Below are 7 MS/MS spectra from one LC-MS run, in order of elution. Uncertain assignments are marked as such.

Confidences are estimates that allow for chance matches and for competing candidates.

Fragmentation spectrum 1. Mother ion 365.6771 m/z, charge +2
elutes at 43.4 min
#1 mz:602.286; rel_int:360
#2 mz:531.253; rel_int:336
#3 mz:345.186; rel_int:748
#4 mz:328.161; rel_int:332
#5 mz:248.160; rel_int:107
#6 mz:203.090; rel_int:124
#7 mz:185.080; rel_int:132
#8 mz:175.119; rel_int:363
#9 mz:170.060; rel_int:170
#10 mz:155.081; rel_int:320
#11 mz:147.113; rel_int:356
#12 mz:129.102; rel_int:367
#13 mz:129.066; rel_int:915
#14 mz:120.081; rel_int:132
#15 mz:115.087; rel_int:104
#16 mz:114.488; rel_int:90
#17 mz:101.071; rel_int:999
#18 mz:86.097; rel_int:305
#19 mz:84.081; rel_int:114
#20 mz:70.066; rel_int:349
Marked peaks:
- 175.119: y1 +R
- 345.186: y3 +P(+15.99)G
- 531.253: y5 +GE
- 602.286: y6 +A
- 129.066: b2 +GA
- 328.161: y3-NH3
- 101.071: a2
- 70.066: imm(P)
Hits:
- GAAGEP(+15.99)GR: likely, 75%

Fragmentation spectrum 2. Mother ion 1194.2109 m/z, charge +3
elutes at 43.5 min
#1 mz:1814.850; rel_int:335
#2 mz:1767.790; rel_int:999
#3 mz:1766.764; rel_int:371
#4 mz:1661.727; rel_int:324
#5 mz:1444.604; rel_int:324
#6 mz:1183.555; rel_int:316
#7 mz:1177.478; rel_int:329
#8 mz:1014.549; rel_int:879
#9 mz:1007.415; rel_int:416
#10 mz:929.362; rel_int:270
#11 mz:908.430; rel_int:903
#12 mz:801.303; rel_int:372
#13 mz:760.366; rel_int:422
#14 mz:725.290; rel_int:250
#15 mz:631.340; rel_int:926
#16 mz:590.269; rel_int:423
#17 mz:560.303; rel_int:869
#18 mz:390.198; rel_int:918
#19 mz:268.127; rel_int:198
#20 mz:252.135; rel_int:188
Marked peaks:
- 390.198: y4
- 560.303: y6 +GI
- 631.340: y7 +A
- 1014.549: y12
- 1814.850: y20
- 725.290: b8
- 1007.415: b11 +PGQ
- 1177.478: b13 +P(+15.99)G
- 1444.604: b16 +PP(+15.99)G
- 1766.764: b20
- 252.135: internal GPP
- 268.127: internal P(+15.99)GP
- 590.269: internal P(+15.99)GHPGQ
Hits:
- GSEGSP(+15.99)GHPGQP(+15.99)GPP(+15.99)GPPGAP(+15.99)GPC(+57.02)C(+57.02)GGVGAAAIAGIGGEK: long shot, 35%

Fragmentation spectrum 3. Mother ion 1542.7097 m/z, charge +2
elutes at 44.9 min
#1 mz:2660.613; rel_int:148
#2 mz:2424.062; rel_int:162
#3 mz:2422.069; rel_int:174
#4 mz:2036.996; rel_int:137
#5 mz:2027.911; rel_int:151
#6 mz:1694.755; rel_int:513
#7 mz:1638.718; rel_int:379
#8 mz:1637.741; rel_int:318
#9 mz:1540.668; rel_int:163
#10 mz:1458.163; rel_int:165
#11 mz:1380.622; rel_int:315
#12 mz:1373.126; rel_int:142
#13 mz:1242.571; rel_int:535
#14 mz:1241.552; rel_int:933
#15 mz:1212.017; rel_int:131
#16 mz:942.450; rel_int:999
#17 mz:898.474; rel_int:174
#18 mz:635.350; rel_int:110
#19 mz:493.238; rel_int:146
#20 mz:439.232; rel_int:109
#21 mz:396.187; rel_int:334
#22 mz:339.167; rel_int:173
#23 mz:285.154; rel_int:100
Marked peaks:
- 942.450: y10
- 1241.552: y13 +P(+15.99)GE
- 1540.668: y16 +P(+15.99)GE
- 1637.741: y17 +P
- 1694.755: y18 +G
- 2422.069: y25
- 339.167: internal PGAP(+15.99)
- 396.187: internal P(+15.99)GPQ
- 493.238: internal P(+15.99)GPPGA
Hits:
- GLP(+15.99)GPPGAP(+15.99)GPQGFQGPP(+15.99)GEP(+15.99)GEP(+15.99)GASGPMGPR: long shot, 20%
- GLPGPP(+15.99)GAP(+15.99)GPQGFQGPP(+15.99)GEP(+15.99)GEPGASGPM(+15.99)GPR: long shot, 15%

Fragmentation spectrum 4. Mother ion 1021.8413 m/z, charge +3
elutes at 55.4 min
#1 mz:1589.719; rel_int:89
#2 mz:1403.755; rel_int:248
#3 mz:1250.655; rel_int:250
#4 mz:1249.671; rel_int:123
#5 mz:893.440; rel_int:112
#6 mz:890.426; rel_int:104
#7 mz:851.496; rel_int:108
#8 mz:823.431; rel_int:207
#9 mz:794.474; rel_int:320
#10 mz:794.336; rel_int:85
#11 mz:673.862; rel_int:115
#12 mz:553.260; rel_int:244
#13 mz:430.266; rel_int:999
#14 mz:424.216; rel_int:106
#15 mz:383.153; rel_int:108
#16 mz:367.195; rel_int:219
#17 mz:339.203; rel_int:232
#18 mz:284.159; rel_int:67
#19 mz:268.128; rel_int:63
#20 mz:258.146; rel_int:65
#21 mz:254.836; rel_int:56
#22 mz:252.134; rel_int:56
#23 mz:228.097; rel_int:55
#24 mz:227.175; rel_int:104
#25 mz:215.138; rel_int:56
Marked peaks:
- 430.266: y4
- 794.474: y8
- 851.496: y9 +G
- 1249.671: y13
- 673.862: y14++ +P
- 1403.755: y15 +G
- 893.440: y19++
- 284.159: b3 +GIP(+15.99)
- 890.426: b10-H2O
- 252.134: internal GPP
- 268.128: internal P(+15.99)GP
- 367.195: internal P(+15.99)GPV
- 383.153: internal P(+15.99)GPD
- 424.216: internal P(+15.99)GPVG
- 553.260: internal P(+15.99)GPVGE
Hits:
- GIP(+15.99)GPVGEQGLP(+15.99)GSP(+15.99)GPDGPPGPM(+15.99)GPPGLP(+15.99)GLK: long shot, 25%
- GIP(+15.99)GP(+15.99)VGEQGLPGSP(+15.99)GPDGPP(+15.99)GPMGPPGLP(+15.99)GLK: long shot, 10%

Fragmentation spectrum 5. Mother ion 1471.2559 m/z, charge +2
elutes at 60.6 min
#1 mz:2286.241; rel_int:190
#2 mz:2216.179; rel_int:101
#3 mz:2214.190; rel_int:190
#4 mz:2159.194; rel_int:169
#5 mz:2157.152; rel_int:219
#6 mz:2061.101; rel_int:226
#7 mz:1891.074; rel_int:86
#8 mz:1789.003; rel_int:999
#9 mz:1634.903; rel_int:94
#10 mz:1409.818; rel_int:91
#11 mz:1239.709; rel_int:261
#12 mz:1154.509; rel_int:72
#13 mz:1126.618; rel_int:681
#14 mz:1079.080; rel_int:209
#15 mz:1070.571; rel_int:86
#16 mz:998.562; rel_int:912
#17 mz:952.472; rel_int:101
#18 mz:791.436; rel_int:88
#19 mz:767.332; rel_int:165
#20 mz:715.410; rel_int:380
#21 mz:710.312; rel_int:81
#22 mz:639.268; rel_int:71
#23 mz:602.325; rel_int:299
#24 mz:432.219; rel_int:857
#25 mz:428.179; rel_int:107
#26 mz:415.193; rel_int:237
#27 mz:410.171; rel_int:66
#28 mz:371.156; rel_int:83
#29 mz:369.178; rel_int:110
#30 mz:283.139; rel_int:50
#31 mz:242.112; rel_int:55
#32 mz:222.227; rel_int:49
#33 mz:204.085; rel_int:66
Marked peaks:
- 432.219: y4
- 602.325: y6 +GL
- 715.410: y7 +L
- 998.562: y10 +P(+15.99)GI
- 1126.618: y12 +GA
- 1239.709: y13 +L
- 1409.818: y15 +GL
- 1634.903: y17 +PQ
- 1789.003: y19 +PG
- 2157.152: y23
- 1079.080: y23++
- 2214.190: y24 +G
- 242.112: b3 +GPS
- 428.179: b5 +GE
- 415.193: y4-NH3
- 1070.571: y23-NH3++
- 410.171: b5-H2O
- 639.268: b8-H2O
- 710.312: b9-H2O
- 767.332: b10-H2O
- 283.139: internal GPQ
- 369.178: internal PP(+15.99)GT
- 371.156: internal PSGE
Hits:
- GPSGEAGTAGPP(+15.99)GTPGPQGLLGAP(+15.99)GILGLP(+15.99)GSR: long shot, 35%

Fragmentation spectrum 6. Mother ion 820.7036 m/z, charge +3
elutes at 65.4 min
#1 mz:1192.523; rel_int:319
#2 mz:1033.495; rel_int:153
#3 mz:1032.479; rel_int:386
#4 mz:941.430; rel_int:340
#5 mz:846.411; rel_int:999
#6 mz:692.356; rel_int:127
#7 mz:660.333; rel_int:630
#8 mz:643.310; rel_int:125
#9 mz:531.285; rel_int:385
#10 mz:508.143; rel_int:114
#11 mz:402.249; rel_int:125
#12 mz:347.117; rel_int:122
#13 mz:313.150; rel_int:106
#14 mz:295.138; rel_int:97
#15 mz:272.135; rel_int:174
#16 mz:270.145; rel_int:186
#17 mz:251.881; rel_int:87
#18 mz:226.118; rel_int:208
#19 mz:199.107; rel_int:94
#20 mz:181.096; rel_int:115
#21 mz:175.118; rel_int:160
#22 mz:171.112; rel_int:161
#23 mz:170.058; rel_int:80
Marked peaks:
- 175.118: y1 +R
- 402.249: y3 +IN
- 531.285: y4 +E
- 660.333: y5 +E
- 846.411: y6 +W
- 1032.479: y7 +W
- 1192.523: y8 +C(+57.02)
- 941.430: b9
- 272.135: y2-NH3
- 643.310: y5-NH3
- 171.112: internal LG
- 181.096: internal PT-H2O
- 199.107: internal PT
- 226.118: internal PQ
- 295.138: internal PQS-H2O
- 313.150: internal PQS
- 347.117: internal C(+57.02)W
Hits:
- MPTPQSLGEPTEC(+57.02)WWEEINR: very likely, 90%
Formula: C107H158N28O35S2; Precursor error: +0.2 ppm

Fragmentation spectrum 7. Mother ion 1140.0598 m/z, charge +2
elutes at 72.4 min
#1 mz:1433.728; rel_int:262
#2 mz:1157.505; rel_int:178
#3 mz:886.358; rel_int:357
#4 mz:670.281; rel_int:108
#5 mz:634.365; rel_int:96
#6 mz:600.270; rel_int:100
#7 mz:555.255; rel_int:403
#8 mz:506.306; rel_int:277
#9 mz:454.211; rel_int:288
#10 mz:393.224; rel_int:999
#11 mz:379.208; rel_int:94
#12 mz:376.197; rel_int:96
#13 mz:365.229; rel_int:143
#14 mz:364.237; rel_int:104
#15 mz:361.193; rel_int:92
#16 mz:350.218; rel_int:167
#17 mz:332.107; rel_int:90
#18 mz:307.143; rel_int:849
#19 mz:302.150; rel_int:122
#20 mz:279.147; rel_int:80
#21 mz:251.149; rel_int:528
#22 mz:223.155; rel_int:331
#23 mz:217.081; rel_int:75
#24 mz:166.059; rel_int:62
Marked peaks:
- 307.143: y2 +C(+57.02)K
- 454.211: y3 +F
- 555.255: y4 +T
- 670.281: y5 +D
- 886.358: y7 +TD
- 1157.505: y10 +ASI
- 393.224: b3 +(+43.01)-VIH
- 506.306: b4 +L
- 634.365: b5 +Q
- 365.229: a3
- 217.081: internal TD
- 223.155: internal IH-CO
- 251.149: internal IH
- 332.107: internal TDD
- 379.208: internal HLQ
Hits:
- (+43.01)-VIHLQFNNIASITDDTFC(+57.02)K: likely, 80%

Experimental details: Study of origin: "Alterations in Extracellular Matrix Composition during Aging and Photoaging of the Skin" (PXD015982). The sample was taken from Homo sapiens. Cryo-milled skin was extracted step-wise into a cellular fraction (NaCl/CHAPS), a soluble ECM fraction (chaotrope) and an insoluble ECM fraction (CNBr digest). Each fraction was digested by FASP with trypsin and analysed by nanoLC C18 120-min gradient on an LTQ Orbitrap Velos with top-20 CID. Experimental condition: material: skin, hip. The digest was prepared with trypsin. Note that the instrument was LTQ Orbitrap Velos.